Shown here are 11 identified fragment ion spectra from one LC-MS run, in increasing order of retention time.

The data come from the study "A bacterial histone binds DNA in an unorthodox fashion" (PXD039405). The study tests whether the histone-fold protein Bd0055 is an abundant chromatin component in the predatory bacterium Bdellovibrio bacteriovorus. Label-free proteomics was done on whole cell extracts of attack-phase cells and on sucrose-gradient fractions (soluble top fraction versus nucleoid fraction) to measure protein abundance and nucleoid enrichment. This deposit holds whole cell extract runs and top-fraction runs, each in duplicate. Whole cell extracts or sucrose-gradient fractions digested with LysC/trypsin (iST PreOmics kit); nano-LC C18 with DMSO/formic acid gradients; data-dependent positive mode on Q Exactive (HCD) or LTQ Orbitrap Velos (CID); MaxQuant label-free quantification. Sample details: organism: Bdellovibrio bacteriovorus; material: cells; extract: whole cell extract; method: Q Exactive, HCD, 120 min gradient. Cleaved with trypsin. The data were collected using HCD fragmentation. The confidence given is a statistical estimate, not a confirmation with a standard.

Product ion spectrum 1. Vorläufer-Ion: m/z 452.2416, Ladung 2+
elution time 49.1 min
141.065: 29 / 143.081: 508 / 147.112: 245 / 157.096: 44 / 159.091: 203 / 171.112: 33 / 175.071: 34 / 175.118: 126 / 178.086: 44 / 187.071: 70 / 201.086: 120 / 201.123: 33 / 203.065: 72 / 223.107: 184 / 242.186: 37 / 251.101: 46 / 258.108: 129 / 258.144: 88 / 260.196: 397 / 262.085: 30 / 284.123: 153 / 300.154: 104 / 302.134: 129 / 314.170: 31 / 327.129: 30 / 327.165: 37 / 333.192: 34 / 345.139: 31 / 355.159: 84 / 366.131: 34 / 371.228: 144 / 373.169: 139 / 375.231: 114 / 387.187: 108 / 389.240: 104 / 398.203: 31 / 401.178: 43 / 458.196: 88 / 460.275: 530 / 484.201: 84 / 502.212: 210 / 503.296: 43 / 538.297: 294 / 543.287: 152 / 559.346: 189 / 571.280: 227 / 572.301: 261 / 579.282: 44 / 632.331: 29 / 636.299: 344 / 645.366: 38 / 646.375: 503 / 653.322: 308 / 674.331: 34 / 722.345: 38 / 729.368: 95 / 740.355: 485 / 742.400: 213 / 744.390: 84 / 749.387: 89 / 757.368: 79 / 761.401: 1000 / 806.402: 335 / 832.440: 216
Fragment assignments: {"143.081": "b2", "147.112": "y1", "171.112": "int(VA)", "175.071": "int(DS-CO)", "187.071": "int(AD)", "201.086": "int(AE)", "203.065": "int(DS)", "242.186": "y2-H2O", "258.108": "b3", "258.144": "int(SVA)", "260.196": "y2", "284.123": "int(DSV-H2O)", "300.154": "int(VAE)", "302.134": "int(DSV)", "314.170": "int(AEI)", "327.129": "b4-H2O", "345.139": "b4", "371.228": "y3-H2O", "373.169": "int(ADSV)", "387.187": "int(SVAE)", "389.240": "y3", "460.275": "y4", "559.346": "y5", "646.375": "y6", "757.368": "b8", "761.401": "y7", "832.440": "y8"}
Match: AADSVAEIK (very strong)
Modifications: none
Calculated monoisotopic mass: 902.4709 Da
Mass error: -2.5 ppm
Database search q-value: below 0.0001
Organism: Bdellovibrio bacteriovorus
Observed mass: 902.469 Da
Probably co-isolated: YSDYVTR, 2+, precursor 452.21. Ions: y1 175.118, b2 251.101, b3 366.131, y3 375.231, y4 538.297, y5 653.322, y6 740.355

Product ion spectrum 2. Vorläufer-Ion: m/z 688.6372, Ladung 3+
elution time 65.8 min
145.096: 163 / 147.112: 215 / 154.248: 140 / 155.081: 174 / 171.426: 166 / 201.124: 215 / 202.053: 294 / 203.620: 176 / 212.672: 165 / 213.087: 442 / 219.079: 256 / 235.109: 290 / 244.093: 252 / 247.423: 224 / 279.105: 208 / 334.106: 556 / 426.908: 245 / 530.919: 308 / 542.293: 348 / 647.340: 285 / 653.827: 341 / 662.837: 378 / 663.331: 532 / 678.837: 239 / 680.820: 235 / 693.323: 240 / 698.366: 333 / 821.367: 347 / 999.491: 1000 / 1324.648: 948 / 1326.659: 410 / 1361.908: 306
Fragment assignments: {"147.112": "y1", "155.081": "b2-CH4SO", "219.079": "b2", "334.106": "b3", "653.827": "y13-H2O²⁺", "662.837": "y13²⁺", "698.366": "y7", "999.491": "y10", "1324.648": "y13"}
Match: AM(ox)DFSGDPDLTAEGHAQASK (strong)
Modifications: oxidation on M2
Calculated monoisotopic mass: 2062.8902 Da
Mass error: -0.2 ppm
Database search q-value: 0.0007
Observed mass: 2062.890 Da

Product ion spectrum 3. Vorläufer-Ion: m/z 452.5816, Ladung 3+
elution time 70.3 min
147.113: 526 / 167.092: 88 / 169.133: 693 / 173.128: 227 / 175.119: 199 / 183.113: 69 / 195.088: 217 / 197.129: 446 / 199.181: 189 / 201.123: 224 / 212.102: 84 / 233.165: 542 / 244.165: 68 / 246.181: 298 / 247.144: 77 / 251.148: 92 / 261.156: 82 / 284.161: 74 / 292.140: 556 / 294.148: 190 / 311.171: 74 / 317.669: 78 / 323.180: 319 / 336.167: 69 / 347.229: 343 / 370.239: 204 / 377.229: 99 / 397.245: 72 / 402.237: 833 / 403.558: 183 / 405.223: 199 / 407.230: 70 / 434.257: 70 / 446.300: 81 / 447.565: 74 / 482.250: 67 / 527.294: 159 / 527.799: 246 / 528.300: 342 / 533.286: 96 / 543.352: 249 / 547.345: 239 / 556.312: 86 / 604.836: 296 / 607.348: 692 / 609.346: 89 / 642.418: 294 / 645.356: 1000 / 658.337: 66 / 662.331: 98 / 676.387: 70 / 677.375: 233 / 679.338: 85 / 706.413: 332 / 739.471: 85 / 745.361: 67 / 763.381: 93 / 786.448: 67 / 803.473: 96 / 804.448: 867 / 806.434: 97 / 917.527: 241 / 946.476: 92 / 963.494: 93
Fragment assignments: {"147.113": "y1", "246.181": "y2", "292.140": "int(PGH)", "347.229": "y3", "403.558": "y12³⁺", "405.223": "int(PGHL)", "446.300": "y4", "527.799": "y10²⁺", "533.286": "int(PGHLGA)", "547.345": "y5", "556.312": "y11²⁺", "604.836": "y12²⁺", "676.387": "y6", "804.448": "y8", "917.527": "y9"}
Match: FPGHLGAETVTVK (very strong)
Modifications: none
Calculated monoisotopic mass: 1354.7245 Da
Mass error: -1.1 ppm
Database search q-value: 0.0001
Organism: Bdellovibrio bacteriovorus
Observed mass: 1354.723 Da

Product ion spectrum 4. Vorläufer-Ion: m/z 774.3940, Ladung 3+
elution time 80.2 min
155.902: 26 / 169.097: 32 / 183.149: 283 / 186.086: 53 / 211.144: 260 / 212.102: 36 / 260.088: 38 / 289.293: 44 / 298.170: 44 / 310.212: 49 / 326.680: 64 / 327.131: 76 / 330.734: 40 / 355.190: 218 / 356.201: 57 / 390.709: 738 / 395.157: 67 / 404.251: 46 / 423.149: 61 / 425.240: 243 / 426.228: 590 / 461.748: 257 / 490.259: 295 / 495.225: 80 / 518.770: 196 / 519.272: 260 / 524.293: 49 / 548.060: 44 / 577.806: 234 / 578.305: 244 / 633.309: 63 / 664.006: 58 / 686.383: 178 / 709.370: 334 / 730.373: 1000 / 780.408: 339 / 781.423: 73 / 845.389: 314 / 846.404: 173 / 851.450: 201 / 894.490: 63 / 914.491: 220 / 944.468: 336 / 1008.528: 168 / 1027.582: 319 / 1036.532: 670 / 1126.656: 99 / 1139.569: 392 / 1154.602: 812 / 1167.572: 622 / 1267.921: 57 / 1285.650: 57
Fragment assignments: {"169.097": "int(AP)", "183.149": "int(PL-CO)", "186.086": "int(AGG)", "211.144": "int(PL)", "212.102": "int(PN)", "298.170": "b7²⁺", "310.212": "int(PLV)", "326.680": "b8²⁺", "327.131": "int(DPN)", "355.190": "b9²⁺", "356.201": "b4", "390.709": "b10²⁺", "404.251": "y4", "425.240": "int(PLVD)", "426.228": "b11²⁺", "461.748": "b12²⁺", "490.259": "b13²⁺", "518.770": "b14²⁺", "519.272": "y5", "524.293": "b6", "577.806": "y11²⁺", "578.305": "b7-NH3", "633.309": "y6", "709.370": "b9", "730.373": "y7", "780.408": "b10", "845.389": "y8", "851.450": "b11", "944.468": "y9", "1008.528": "a14", "1036.532": "b14", "1139.569": "a15", "1154.602": "y11", "1167.572": "b15", "1285.650": "y12"}
Match: RGAAPAAGGAAAGGMPLVDPNDSVAK (very strong)
Modifications: none
Calculated monoisotopic mass: 2320.1594 Da
Mass error: +0.3 ppm
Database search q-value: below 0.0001
Organism: Bdellovibrio bacteriovorus
Observed mass: 2320.160 Da

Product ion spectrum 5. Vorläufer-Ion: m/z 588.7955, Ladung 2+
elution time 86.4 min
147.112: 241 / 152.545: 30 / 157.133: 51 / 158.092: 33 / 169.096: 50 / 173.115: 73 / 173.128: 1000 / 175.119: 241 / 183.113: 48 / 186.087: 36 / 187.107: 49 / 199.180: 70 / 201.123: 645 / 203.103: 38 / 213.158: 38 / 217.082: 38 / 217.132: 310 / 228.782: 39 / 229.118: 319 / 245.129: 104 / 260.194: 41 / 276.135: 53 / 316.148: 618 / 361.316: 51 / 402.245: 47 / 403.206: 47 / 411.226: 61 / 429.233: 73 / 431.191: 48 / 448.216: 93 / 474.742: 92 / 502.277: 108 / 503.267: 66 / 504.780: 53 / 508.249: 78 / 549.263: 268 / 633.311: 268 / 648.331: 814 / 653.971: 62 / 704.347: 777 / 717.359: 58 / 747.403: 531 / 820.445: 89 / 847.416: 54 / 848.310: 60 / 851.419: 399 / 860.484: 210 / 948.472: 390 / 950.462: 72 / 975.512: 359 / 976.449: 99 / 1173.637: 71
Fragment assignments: {"158.092": "y1-NH3", "175.119": "y1", "201.123": "a2", "229.118": "b2", "403.206": "y3", "474.742": "y8²⁺", "502.277": "y4", "633.311": "y5", "704.347": "y6", "851.419": "y7", "948.472": "y8"}
Match: VEPFAMVNNR (very strong)
Modifications: none
Calculated monoisotopic mass: 1175.5757 Da
Mass error: +0.6 ppm
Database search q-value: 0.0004
Observed mass: 1175.576 Da

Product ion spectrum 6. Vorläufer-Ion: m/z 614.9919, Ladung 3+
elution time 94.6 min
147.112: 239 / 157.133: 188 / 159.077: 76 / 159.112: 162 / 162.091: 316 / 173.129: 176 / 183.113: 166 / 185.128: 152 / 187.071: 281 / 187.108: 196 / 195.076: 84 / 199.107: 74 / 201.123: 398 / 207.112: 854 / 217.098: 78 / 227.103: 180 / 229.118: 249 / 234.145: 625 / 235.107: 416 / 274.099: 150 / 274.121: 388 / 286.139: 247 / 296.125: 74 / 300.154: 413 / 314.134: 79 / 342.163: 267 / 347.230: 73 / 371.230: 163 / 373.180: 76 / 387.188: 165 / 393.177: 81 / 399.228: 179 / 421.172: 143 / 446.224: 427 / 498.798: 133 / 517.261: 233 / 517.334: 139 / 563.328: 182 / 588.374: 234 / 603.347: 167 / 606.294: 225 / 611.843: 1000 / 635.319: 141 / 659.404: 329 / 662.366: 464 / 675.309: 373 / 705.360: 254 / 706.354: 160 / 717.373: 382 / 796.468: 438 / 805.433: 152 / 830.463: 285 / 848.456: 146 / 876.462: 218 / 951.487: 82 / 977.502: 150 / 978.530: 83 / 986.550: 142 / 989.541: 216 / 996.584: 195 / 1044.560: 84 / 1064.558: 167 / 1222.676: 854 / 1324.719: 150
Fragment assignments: {"147.112": "y1", "159.077": "int(GE-CO)", "173.129": "int(VT-CO)", "183.113": "int(VT-H2O)", "187.071": "int(GE)", "199.107": "int(TP)", "201.123": "int(VT)", "207.112": "a2", "217.098": "b2-H2O", "227.103": "int(PE)", "229.118": "int(EV)", "234.145": "y2", "235.107": "b2", "274.121": "b3-H2O", "286.139": "int(GEV)", "296.125": "int(PES-H2O)", "314.134": "int(PES)", "347.230": "y3", "371.230": "int(GLIS)", "387.188": "int(GEVT)", "393.177": "a4", "421.172": "b4", "498.798": "y10²⁺", "517.334": "y5", "588.374": "y6", "611.843": "y12²⁺", "635.319": "int(PESLHA)", "659.404": "y7", "662.366": "y13²⁺", "796.468": "y8", "848.456": "y17²⁺", "996.584": "y10", "1222.676": "y12"}
Match: FSGEVTPESLHAAGLISK (very strong)
Modifications: none
Calculated monoisotopic mass: 1841.9523 Da
Mass error: +0.8 ppm
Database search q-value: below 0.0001
Organism: Bdellovibrio bacteriovorus
Observed mass: 1841.954 Da

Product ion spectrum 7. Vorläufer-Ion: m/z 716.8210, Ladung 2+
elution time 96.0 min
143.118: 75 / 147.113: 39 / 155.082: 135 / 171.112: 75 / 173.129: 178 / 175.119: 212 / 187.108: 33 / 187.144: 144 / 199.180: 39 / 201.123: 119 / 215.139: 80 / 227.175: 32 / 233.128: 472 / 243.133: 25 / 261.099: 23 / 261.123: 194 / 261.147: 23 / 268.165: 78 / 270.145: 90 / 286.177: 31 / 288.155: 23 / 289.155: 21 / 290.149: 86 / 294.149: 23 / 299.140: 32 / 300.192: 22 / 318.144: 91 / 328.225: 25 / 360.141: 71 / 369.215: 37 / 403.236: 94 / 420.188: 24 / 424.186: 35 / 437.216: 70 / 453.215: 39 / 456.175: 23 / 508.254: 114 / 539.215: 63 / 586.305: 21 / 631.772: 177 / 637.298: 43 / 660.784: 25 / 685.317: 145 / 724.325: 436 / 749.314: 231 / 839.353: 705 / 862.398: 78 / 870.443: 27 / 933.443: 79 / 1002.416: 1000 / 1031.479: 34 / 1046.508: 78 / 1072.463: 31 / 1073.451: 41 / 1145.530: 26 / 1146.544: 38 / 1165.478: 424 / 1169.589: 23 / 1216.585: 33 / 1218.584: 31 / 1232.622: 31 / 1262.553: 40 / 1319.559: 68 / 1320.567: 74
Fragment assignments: {"143.118": "a2", "155.082": "int(GP)", "171.112": "b2", "175.119": "y1", "233.128": "int(PY-CO)", "261.123": "int(PY)", "268.165": "b3", "290.149": "y2", "318.144": "int(GPY)", "420.188": "y7²⁺", "424.186": "int(PYY)", "437.216": "y3", "508.254": "y4", "539.215": "int(PYYD)", "631.772": "y10²⁺", "637.298": "y5", "724.325": "y6", "839.353": "y7", "1002.416": "y8", "1165.478": "y9", "1262.553": "y10", "1319.559": "y11", "1320.567": "y11 M+1"}
Match: LGPYYDSEAFDR (very strong)
Modifications: none
Calculated monoisotopic mass: 1431.6307 Da
Mass error: -2.2 ppm
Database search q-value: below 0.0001
Observed mass: 1431.627 Da

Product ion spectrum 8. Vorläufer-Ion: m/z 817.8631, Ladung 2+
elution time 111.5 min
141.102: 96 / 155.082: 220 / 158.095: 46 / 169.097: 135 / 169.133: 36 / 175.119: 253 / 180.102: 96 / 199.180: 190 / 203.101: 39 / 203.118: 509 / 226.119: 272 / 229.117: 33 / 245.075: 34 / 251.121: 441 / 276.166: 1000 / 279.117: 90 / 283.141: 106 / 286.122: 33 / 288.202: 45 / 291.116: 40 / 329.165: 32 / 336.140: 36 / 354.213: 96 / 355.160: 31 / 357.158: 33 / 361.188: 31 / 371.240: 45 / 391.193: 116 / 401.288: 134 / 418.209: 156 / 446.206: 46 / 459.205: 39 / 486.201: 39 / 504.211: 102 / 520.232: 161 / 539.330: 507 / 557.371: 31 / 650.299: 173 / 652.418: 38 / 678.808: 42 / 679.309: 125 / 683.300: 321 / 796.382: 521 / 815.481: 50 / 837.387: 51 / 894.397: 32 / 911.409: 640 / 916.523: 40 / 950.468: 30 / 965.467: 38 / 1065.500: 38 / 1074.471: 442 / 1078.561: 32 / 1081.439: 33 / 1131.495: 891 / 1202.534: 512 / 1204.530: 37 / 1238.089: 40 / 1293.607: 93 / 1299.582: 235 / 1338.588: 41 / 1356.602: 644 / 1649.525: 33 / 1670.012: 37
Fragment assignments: {"141.102": "int(PA-CO)", "155.082": "int(GP)", "158.095": "y1-NH3", "169.097": "int(PA)", "175.119": "y1", "226.119": "int(GPA)", "229.117": "int(DL)", "245.075": "int(ED)", "251.121": "a2", "276.166": "y2", "279.117": "b2", "283.141": "int(GPAG)", "286.122": "int(MGP)", "336.140": "b3", "357.158": "int(MGPA)", "391.193": "y3", "504.211": "int(PAGYD)", "520.232": "y4", "650.299": "y11²⁺", "678.808": "y12²⁺", "683.300": "y5", "796.382": "y6", "911.409": "y7", "1074.471": "y8", "1131.495": "y9", "1202.534": "y10", "1299.582": "y11", "1338.588": "y12-H2O", "1356.602": "y12"}
Match: FMGPAGYDLYEDTR (very strong)
Modifications: none
Calculated monoisotopic mass: 1633.7083 Da
Mass error: +2.1 ppm
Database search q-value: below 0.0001
Organism: Bdellovibrio bacteriovorus
Observed mass: 1633.712 Da

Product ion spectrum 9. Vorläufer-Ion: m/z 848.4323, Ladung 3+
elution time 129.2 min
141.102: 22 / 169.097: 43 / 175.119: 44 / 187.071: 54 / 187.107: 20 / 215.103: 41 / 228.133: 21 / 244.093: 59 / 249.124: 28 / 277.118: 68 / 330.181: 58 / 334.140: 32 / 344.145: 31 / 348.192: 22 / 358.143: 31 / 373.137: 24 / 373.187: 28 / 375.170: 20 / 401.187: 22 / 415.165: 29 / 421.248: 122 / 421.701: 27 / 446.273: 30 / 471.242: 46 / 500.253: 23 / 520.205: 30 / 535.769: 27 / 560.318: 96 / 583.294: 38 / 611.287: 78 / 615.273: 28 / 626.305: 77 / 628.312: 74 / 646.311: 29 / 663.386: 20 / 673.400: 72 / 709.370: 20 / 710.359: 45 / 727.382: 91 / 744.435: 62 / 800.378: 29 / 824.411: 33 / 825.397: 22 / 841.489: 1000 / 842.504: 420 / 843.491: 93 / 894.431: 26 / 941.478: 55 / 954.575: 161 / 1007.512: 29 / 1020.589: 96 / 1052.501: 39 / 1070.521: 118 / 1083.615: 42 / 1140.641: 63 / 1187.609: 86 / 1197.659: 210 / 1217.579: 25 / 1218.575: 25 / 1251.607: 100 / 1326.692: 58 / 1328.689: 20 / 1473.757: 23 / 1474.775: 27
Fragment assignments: {"141.102": "int(PA-CO)", "169.097": "int(PA)", "175.119": "y1", "187.071": "int(EG)", "187.107": "int(VD-CO)", "215.103": "int(VD)", "228.133": "b2", "244.093": "int(EGG)", "249.124": "int(EF-CO)", "277.118": "int(EF)", "334.140": "int(FEG)", "344.145": "int(DVE)", "358.143": "b3-NH3", "373.137": "int(EGGE)", "375.170": "b3", "401.187": "int(VM(ox)GP)", "415.165": "b4-NH3", "421.248": "y8²⁺", "446.273": "y4", "560.318": "y5", "611.287": "b6-NH3", "628.312": "b6", "663.386": "b7-CH4SO", "673.400": "y6", "709.370": "b7-H2O", "710.359": "b7-NH3", "727.382": "b7", "744.435": "y7", "841.489": "y8", "941.478": "b9", "954.575": "y9", "1052.501": "b10-H2O", "1070.521": "b10", "1083.615": "y10", "1140.641": "y11", "1197.659": "y12", "1217.579": "b11", "1218.575": "b11 M+1", "1326.692": "y13", "1473.757": "y14"}
Match: QVM(ox)GPVVDVEFEGGELPAINSALR (very strong)
Modifications: oxidation on M3
Calculated monoisotopic mass: 2542.2737 Da
Mass error: +0.5 ppm
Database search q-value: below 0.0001
Organism: Bdellovibrio bacteriovorus
Observed mass: 2542.275 Da

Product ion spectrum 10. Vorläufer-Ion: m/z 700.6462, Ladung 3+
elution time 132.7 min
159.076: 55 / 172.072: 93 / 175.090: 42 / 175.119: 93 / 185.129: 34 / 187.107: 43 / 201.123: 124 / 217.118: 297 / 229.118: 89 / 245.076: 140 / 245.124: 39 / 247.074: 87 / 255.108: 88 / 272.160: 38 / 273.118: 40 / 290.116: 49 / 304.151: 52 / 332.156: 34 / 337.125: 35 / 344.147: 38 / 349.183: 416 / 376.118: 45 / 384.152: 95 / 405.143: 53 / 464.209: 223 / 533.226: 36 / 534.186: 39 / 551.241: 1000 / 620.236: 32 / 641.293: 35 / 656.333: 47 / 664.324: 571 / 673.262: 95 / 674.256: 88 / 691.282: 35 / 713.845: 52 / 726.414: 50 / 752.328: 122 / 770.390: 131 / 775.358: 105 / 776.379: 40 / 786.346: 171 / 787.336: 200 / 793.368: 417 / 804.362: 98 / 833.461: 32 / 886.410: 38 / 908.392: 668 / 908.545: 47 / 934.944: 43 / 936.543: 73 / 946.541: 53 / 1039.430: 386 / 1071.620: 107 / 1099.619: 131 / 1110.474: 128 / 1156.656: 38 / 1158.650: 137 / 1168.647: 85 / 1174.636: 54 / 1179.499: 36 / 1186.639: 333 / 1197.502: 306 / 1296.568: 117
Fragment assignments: {"159.076": "int(SA)", "172.072": "b2", "175.119": "y1", "185.129": "int(AL)", "187.107": "int(VS)", "201.123": "int(IS)", "245.076": "int(DE)", "245.124": "a3", "247.074": "int(MD)", "255.108": "b3-H2O", "272.160": "int(SAL)", "273.118": "b3", "290.116": "int(MSA)", "332.156": "y3-NH3", "349.183": "y3", "376.118": "int(MDE)", "384.152": "b4-H2O", "405.143": "int(SAMD)", "464.209": "y4", "533.226": "y5-H2O", "551.241": "y5", "620.236": "b6", "664.324": "y6", "673.262": "b7-H2O", "775.358": "y7-H2O", "786.346": "b8-H2O", "787.336": "b8-NH3", "793.368": "y7", "804.362": "b8", "908.392": "y8", "1039.430": "y9", "1110.474": "y10", "1179.499": "y11-H2O", "1197.502": "y11", "1296.568": "y12"}
Match: GNTEMSALVSAMDEISDSSR (very strong)
Modifications: none
Calculated monoisotopic mass: 2098.9147 Da
Mass error: +1.0 ppm
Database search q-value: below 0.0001
Organism: Bdellovibrio bacteriovorus
Observed mass: 2098.917 Da

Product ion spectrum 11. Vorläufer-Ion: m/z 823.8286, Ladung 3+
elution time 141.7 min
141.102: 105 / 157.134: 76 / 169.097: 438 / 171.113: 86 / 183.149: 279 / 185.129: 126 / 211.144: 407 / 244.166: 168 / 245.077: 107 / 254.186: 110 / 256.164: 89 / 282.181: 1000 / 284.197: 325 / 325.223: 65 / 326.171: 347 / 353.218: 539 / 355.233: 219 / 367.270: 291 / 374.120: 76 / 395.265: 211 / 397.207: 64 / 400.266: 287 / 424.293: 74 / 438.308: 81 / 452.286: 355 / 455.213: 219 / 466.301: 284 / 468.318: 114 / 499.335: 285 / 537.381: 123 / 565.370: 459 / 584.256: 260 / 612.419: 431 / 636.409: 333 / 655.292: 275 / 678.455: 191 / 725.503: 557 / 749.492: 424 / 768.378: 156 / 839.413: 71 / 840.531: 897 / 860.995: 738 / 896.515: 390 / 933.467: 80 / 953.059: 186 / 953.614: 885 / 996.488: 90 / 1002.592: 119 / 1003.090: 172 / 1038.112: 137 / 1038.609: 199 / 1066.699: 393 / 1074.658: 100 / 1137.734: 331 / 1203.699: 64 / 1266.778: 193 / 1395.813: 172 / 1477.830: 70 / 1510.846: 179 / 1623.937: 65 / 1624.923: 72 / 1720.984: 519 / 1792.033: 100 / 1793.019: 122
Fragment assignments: {"141.102": "int(PA-CO)", "157.134": "int(AI-CO)", "169.097": "int(PA)", "171.113": "int(AV)", "183.149": "a2", "185.129": "int(AI)", "211.144": "b2", "244.166": "y2", "245.077": "int(DE)", "254.186": "a3", "256.164": "int(AIA)", "282.181": "b3", "284.197": "int(IAV)", "326.171": "int(PLD)", "353.218": "int(PAIA)", "355.233": "int(AIAV)", "367.270": "a4", "374.120": "int(DEE)", "395.265": "b4", "397.207": "int(APLD)", "400.266": "y3", "438.308": "a5", "452.286": "int(PAIAV)", "455.213": "int(PLDE)", "466.301": "b5", "499.335": "y4", "565.370": "b6", "584.256": "int(PLDEE)", "612.419": "y5", "655.292": "int(PLDEEA)", "678.455": "b7", "725.503": "y6", "749.492": "b8", "840.531": "y7", "860.995": "y15²⁺", "896.515": "y16²⁺", "953.059": "y17²⁺", "953.614": "y8", "1002.592": "y18²⁺", "1003.090": "y18²⁺ M+1", "1038.112": "y19²⁺", "1038.609": "y19²⁺ M+1", "1066.699": "y9", "1074.658": "b11", "1137.734": "y10", "1203.699": "b12", "1266.778": "y11", "1395.813": "y12", "1510.846": "y13", "1623.937": "y14", "1720.984": "y15", "1792.033": "y16"}
Match: LPAIAVLAPLDEEALLDILVRPK (very strong)
Modifications: none
Calculated monoisotopic mass: 2468.4618 Da
Mass error: +0.9 ppm
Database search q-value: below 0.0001
Organism: Bdellovibrio bacteriovorus
Observed mass: 2468.464 Da